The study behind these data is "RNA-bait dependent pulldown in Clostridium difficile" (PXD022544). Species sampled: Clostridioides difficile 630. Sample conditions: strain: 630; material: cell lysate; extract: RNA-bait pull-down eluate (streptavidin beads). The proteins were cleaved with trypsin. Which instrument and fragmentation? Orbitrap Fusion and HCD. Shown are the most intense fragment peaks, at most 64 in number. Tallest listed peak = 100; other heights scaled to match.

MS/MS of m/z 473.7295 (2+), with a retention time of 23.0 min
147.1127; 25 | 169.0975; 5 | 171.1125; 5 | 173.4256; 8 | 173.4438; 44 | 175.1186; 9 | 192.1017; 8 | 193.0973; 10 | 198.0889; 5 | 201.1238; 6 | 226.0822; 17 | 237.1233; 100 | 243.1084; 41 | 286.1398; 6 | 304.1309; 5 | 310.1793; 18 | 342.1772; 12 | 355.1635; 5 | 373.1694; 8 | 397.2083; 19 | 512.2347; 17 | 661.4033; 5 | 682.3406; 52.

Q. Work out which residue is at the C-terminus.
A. K, that is, lysine.

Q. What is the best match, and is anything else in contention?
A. TYGIDSYK (confident, 99%)

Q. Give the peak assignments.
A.
y1: 147.1127
y2: 310.1793
y3: 397.2083
y4: 512.2347
y6: 682.3406
b3-H2O: 304.1309
a2: 237.1233
internal GI: 171.1125
internal GID: 286.1398
internal GIDS: 373.1694

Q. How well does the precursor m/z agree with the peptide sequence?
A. A theoretical m/z of 473.7295 puts the error at +0.1 ppm.

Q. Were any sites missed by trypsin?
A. Zero.

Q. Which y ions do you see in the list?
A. y1, y2, y3, y4 and y6.